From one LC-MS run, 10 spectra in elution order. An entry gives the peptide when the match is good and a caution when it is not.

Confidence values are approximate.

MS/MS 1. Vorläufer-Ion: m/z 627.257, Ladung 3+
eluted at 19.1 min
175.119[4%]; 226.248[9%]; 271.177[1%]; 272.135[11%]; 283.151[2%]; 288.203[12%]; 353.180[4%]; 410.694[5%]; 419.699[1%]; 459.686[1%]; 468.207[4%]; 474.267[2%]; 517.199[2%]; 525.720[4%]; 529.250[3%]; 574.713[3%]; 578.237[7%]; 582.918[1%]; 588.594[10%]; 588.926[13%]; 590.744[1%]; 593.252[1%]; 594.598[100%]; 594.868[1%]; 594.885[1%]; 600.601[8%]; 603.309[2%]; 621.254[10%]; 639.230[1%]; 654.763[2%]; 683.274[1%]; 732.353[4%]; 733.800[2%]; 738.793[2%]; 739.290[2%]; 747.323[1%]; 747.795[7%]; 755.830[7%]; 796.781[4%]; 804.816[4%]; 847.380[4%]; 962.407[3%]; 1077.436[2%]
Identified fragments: 175.12: y1 +R; 288.20: y2 +I; 474.27: y4 +GE; 603.31: y5 +E; 732.35: y6 +E; 847.38: y7 +D; 962.41: y8 +D; 1077.44: y9 +D; 804.82: y13^2; 272.14: b2 +RD; 283.15: b4^2 +HR; 459.69: b7^2 +AS[Phospho]D; 517.20: b8^2 +D; 574.71: b9^2 +D; 639.23: b10^2 +E; 796.78: b13^2 +EGE; 271.18: y2-NH3; 755.83: y13-H3PO4^2; 353.18: b6-H3PO4^2; 410.69: b7-H3PO4^2; 468.21: b8-H3PO4^2; 525.72: b9-H3PO4^2; 654.76: b11-H3PO4^2; 683.27: b12-H3PO4^2; 747.80: b13-H3PO4^2; 594.60: parent-H3PO4^3; 621.25: parent-H2O^3
First choice: RDHRAS[Phospho]DDDEEGEIR
Confidence: very high, 99%
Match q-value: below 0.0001

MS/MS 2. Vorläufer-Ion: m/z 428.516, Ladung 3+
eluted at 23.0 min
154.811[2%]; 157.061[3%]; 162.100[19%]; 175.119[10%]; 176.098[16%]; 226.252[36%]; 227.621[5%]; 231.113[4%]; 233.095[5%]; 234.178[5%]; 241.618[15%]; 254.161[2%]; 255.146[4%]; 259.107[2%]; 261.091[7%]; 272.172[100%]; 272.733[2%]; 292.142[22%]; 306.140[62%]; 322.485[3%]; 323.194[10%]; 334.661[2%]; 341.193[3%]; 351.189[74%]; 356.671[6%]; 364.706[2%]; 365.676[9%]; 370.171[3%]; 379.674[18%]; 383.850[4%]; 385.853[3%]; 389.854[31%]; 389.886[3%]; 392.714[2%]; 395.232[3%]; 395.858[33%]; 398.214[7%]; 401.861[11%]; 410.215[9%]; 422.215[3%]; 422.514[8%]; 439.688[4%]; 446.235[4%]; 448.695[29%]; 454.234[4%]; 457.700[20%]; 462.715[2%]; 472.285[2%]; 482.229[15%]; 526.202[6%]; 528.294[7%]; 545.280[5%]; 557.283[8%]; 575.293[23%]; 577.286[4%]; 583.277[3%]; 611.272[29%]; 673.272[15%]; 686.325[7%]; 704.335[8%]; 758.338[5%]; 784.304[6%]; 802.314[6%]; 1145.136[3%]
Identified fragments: 175.12: y1 +R; 272.17: y2 +P; 526.20: y4 +SS[Phospho]; 673.27: y5 +F; 802.31: y6 +E; 351.19: b3 +RGH; 176.10: b3^2; 482.23: b4 +M; 241.62: b4^2; 611.27: b5 +E; 306.14: b5^2; 758.34: b6 +F; 379.67: b6^2; 254.16: y2-H2O; 255.15: y2-NH3; 341.19: y3-H3PO4; 575.29: y5-H3PO4; 704.34: y6-H3PO4; 784.30: y6-H2O; 457.70: b8-H3PO4^2; 323.19: a3; 454.23: a4; 583.28: a5; 395.86: parent-H3PO4^3; 422.51: parent-H2O^3; 233.10: internal-ME-CO; 261.09: internal-ME
First choice: RGHMEFSS[Phospho]PR
Confidence: very high, 98%

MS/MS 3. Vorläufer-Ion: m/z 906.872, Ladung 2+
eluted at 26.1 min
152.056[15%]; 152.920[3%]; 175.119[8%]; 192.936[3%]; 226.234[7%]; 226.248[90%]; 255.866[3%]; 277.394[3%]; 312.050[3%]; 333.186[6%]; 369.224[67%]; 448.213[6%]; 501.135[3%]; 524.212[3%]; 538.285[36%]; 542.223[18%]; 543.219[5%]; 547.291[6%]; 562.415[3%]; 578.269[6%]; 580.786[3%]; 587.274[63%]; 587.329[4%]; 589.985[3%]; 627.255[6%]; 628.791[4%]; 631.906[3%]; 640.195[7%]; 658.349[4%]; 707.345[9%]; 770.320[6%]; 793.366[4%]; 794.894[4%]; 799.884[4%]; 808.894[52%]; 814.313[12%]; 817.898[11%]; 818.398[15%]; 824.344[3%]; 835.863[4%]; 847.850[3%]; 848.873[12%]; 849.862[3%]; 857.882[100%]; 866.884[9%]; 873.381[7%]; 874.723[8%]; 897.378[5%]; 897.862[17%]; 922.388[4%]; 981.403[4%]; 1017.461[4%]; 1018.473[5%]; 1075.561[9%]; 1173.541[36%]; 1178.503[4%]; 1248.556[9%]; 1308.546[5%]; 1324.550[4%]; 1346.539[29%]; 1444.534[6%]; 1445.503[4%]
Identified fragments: 175.12: y1 +R; 369.22: y3 +PP; 793.37: y6 +SRT[Phospho]; 1173.54: y10; 587.27: y10^2; 770.32: y13^2 +GQT[Phospho]; 640.20: b6; 1075.56: y10-H3PO4; 538.29: y10-H3PO4^2; 578.27: y10-H2O^2; 628.79: y11-H3PO4^2; 542.22: b6-H3PO4; 922.39: b10-H3PO4; 1346.54: b13-H3PO4; 857.88: parent-H3PO4^2; 897.86: parent-H2O^2
First choice: GSEGQT[Phospho]PPGESRT[Phospho]PPR
Confidence: moderate, 70%
Other candidates: GSEGQT[Phospho]PPGES[Phospho]RTPPR - very low, 15%

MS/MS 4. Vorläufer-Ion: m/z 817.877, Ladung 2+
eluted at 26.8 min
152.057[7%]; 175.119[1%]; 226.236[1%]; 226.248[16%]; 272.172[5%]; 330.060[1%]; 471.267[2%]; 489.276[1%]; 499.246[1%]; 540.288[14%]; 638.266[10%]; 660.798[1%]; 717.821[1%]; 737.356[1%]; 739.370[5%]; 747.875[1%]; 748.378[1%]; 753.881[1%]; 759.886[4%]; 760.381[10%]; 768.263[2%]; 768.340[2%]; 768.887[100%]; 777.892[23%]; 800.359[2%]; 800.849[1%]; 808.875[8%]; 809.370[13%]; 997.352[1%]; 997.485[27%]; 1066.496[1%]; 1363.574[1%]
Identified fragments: 175.12: y1 +R; 272.17: y2 +P; 997.49: y9; 499.25: y9^2; 660.80: y11^2 +RS[Phospho]; 717.82: y12^2 +N; 471.27: b4; 638.27: b5 +S[Phospho]; 1363.57: b12; 540.29: b5-H3PO4; 768.89: parent-H3PO4^2; 808.88: parent-H2O^2; 809.37: parent-NH3^2
First choice: SLNRS[Phospho]PPSYGSHPR
Confidence: high, 90%
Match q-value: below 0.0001

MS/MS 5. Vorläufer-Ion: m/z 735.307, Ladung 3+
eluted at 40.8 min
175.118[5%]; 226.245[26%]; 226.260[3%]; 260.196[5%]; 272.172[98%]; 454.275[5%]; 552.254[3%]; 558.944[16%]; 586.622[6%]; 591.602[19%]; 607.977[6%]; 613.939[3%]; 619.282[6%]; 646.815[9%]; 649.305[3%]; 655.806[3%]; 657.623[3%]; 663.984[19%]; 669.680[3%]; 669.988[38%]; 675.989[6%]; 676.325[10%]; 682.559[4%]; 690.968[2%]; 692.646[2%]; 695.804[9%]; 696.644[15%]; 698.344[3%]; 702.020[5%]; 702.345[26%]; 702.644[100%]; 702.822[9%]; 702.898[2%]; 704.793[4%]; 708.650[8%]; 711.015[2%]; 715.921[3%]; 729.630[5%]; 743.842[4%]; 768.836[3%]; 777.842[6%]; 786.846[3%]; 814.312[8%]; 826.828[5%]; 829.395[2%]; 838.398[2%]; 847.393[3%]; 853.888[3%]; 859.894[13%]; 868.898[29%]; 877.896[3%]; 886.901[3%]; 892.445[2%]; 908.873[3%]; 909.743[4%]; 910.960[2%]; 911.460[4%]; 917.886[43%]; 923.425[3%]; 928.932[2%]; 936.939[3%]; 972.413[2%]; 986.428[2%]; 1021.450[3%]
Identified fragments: 175.12: y1 +R; 272.17: y2 +P; 552.25: y4 +VT[Phospho]; 695.80: y11^2; 886.90: y14^2 +PER; 591.60: y14^3; 814.31: b6; 704.79: b11^2; 826.83: b13^2 +ED; 454.28: y4-H3PO4; 698.34: y6-H3PO4; 646.82: y11-H3PO4^2; 877.90: y14-H2O^2; 655.81: b11-H3PO4^2; 777.84: b13-H3PO4^2; 917.89: b15-H3PO4^2; 702.64: parent-H3PO4^3; 729.63: parent-NH3^3
First choice: YS[Phospho]TPERPREPDEDVT[Phospho]PR
Confidence: low, 50%
Other candidates: YST[Phospho]PERPREPDEDVT[Phospho]PR - very low, 35%

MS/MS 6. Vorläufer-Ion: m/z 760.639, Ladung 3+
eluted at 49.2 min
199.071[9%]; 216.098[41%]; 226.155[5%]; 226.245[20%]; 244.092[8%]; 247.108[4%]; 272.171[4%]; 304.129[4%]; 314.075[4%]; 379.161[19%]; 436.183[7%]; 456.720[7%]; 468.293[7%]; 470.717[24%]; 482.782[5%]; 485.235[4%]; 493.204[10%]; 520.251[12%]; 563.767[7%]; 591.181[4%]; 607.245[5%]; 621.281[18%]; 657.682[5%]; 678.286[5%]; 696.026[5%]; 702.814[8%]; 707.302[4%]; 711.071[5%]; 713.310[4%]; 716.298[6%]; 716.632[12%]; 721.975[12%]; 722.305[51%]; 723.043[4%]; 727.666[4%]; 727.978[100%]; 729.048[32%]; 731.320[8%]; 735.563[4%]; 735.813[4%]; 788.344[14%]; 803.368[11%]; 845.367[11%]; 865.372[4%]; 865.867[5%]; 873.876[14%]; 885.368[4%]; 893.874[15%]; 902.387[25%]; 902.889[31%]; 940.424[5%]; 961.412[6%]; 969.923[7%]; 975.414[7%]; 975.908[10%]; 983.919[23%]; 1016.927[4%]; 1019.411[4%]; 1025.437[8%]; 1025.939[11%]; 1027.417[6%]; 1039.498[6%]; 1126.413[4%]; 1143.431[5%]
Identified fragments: 314.08: y2 +T[Phospho]N; 591.18: y5 +GGY; 226.16: b2 +KP; 485.24: b5 +GSD; 803.37: b8 +NGF; 940.42: b9 +H; 470.72: b9^2; 1039.50: b10 +V; 520.25: b10^2; 563.77: b11^2 +S; 621.28: b12^2 +D; 702.81: b13^2 +Y; 731.32: b14^2 +G; 788.34: b15^2 +N; 845.37: b16^2 +N; 873.88: b17^2 +G; 902.39: b18^2 +G; 983.92: b19^2 +Y; 216.10: y2-H3PO4; 379.16: y3-H3PO4; 436.18: y4-H3PO4; 493.20: y5-H3PO4; 607.25: y6-H3PO4; 1143.43: y11-H3PO4; 1027.42: y20-H3PO4^2; 893.87: b18-NH3^2; 975.41: b19-NH3^2; 1025.44: b20-H3PO4^2; 727.98: parent-H3PO4^3; 902.89: b18^2 M+1; 975.91: b19-NH3^2 M+1; 1025.94: b20-H3PO4^2 M+1
First choice: KPGSDNGFHVSDYGNNGGYT[Phospho]N
Confidence: very high, 99%
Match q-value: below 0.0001

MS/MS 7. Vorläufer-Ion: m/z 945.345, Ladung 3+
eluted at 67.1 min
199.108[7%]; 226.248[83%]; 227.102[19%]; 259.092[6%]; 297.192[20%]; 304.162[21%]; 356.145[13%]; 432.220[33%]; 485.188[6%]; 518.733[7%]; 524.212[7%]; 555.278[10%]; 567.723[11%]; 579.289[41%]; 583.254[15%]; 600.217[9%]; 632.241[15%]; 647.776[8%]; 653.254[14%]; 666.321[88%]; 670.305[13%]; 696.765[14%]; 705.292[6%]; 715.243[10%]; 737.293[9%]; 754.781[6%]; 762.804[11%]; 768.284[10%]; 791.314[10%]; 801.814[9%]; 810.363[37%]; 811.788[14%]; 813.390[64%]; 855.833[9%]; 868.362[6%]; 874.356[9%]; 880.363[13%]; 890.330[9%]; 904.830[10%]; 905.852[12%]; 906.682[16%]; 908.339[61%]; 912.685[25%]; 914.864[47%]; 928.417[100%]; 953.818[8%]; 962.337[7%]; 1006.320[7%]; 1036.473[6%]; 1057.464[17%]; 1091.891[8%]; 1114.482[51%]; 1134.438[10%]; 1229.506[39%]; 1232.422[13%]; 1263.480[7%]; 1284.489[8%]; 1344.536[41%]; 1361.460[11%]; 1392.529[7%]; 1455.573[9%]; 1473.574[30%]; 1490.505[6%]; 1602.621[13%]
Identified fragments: 304.16: y2 +ER; 432.22: y3 +Q; 579.29: y4 +F; 666.32: y5 +S; 813.39: y6 +F; 928.42: y7 +D; 1057.46: y8 +E; 1114.48: y9 +G; 1229.51: y10 +D; 1344.54: y11 +D; 1473.57: y12 +E; 737.29: y12^2; 1602.62: y13 +E; 801.81: y13^2; 914.86: y15^2 +PE; 1284.49: y21^2; 524.21: b4; 653.25: b5 +E; 768.28: b6 +D; 1006.32: b8 +GT[Phospho]; 1232.42: b10 +PE; 1361.46: b11 +E; 1490.51: b12 +E; 953.82: b16^2; 1455.57: y12-H2O; 905.85: y15-H2O^2; 297.19: b3-H3PO4; 555.28: b5-H3PO4; 670.31: b6-H3PO4; 908.34: b8-H3PO4; 1134.44: b10-H3PO4; 567.72: b10-H3PO4^2; 1263.48: b11-H3PO4; 632.24: b11-H3PO4^2; 1392.53: b12-H3PO4; 696.77: b12-H3PO4^2; 811.79: b14-H3PO4^2; 904.83: b16-H3PO4^2; 962.34: b17-H3PO4^2; 912.69: parent-H3PO4^3; 199.11: internal-PE-CO; 227.10: internal-PE; 259.09: internal-EE; 356.15: internal-PEE; 485.19: internal-PEEE; 600.22: internal-PEEED; 715.24: internal-PEEEDD
First choice: S[Phospho]VKEEDGT[Phospho]PEEEDDGEDFSFQER
Confidence: very high, 99%
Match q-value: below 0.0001

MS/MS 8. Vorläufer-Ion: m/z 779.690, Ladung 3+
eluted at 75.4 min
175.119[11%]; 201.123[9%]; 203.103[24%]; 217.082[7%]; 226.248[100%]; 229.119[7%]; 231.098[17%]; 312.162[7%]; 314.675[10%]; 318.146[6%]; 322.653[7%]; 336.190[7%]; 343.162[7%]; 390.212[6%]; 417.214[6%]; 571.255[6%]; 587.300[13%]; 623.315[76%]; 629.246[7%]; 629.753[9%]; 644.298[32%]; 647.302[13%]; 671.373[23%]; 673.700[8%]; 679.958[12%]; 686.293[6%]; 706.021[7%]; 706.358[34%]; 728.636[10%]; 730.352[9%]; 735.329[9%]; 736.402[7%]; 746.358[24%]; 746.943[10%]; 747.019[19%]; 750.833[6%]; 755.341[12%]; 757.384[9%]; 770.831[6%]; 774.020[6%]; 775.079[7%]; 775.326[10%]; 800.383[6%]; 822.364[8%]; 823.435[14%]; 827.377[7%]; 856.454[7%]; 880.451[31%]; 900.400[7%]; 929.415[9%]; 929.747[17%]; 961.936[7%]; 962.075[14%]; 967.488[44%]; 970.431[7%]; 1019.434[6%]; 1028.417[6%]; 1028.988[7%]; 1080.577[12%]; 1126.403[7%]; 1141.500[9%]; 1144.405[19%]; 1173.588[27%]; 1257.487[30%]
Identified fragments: 175.12: y1 +R; 623.32: y5; 312.16: y5^2; 736.40: y6 +L; 823.44: y7 +S; 880.45: y8 +G; 967.49: y9 +S; 1080.58: y10 +L; 217.08: b2 +DT; 1144.41: b10; 1257.49: b11 +I; 629.25: b11^2; 1126.40: b10-H2O; 747.02: parent-H3PO4^3; 774.02: parent-NH3^3; 629.75: b11^2 M+1
First choice: DTEAEKSS[Phospho]SEILSGSLPSTYR
Confidence: very low, 35%
Other candidates: DTEAEKS[Phospho]SSEILSGSLPSTYR - very low, 30%; DT[Phospho]EAEKSSSEILSGSLPSTYR - very low, 15%; DTEAEKSSS[Phospho]EILSGSLPSTYR - very low, 10%

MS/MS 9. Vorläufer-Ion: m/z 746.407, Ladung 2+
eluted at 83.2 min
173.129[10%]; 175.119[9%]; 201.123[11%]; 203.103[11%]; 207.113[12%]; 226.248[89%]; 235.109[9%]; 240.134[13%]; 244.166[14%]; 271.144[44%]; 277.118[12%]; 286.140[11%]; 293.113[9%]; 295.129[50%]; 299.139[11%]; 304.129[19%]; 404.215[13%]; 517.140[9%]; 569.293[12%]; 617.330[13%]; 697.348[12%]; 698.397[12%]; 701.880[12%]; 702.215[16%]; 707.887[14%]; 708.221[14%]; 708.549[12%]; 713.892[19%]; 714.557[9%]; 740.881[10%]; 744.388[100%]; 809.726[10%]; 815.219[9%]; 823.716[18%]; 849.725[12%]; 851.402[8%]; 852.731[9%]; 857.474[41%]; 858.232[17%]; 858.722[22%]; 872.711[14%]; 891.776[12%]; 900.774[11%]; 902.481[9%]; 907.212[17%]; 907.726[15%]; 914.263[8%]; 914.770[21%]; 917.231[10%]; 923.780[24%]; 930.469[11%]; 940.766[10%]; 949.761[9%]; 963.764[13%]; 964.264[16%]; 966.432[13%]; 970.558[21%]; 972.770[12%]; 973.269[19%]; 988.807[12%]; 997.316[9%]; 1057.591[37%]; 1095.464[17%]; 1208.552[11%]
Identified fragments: 244.17: y2 +PK; 744.39: y7; 857.47: y8 +L; 970.56: y9 +L; 1057.59: y10 +S; 235.11: b2 +FS; 304.13: b3-H2O; 617.33: b6-H2O; 207.11: a2
First choice: FSSLSLLPSQTSPK
Confidence: high, 90%
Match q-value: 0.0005
Probably mixed in: DGILEDFATQGGDR (2+), giving 175.12: y1; 286.14: b3; 851.40: y8; 966.43: y9; 1208.55: y11

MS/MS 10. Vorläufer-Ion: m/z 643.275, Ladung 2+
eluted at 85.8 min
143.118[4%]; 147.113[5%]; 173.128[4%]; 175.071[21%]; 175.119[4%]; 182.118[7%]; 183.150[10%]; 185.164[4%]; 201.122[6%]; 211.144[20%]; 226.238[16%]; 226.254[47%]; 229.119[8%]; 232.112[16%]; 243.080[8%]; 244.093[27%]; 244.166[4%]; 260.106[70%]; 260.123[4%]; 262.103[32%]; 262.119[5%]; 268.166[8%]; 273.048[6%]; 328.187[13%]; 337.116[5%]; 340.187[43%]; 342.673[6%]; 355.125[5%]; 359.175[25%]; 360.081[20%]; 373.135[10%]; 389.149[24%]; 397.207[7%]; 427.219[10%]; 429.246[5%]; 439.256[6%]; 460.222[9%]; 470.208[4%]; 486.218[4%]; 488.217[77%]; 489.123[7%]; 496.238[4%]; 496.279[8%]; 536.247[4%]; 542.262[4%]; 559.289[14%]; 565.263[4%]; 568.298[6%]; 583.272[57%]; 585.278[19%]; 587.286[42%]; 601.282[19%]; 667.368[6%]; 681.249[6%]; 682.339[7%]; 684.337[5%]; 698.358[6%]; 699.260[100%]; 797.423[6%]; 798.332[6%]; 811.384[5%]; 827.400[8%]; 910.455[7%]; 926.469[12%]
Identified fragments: 273.05: y2 +S[Phospho]S; 360.08: y3 +S; 489.12: y4 +E; 699.26: y6 +PL; 798.33: y7 +V; 260.11: b2 +VC[Carbamidomethyl]; 359.18: b3 +V; 488.22: b4 +E; 587.29: b5 +V; 684.34: b6 +P; 797.42: b7 +L; 926.47: b8 +E; 175.07: y2-H3PO4; 262.10: y3-H3PO4; 601.28: y6-H3PO4; 681.25: y6-H2O; 470.21: b4-H2O; 232.11: a2; 460.22: a4; 559.29: a5; 183.15: internal-PL-CO; 201.12: internal-VE-CO; 211.14: internal-PL; 229.12: internal-VE; 328.19: internal-VEV; 340.19: internal-PLE; 389.15: internal-C[Carbamidomethyl]VE; 427.22: internal-PLES; 439.26: internal-EVPL
First choice: VC[Carbamidomethyl]VEVPLESS[Phospho]S
Confidence: moderate, 80%
Other candidates: VC[Carbamidomethyl]VEVPLESSS[Phospho] - very low, 10%; VC[Carbamidomethyl]VEVPLES[Phospho]SS - very low, 5%

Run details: The biological material was derived from Arabidopsis thaliana. The sample: strain: Col-0; genotype: wild type; material: root; treatment: abscisic acid (ABA); dose: 50 µM; time: 0 min; extract: phosphopeptide enrichment (HAMMOC). Proteins were digested with trypsin. For these measurements the instrument was Q Exactive and fragmentation was done by HCD.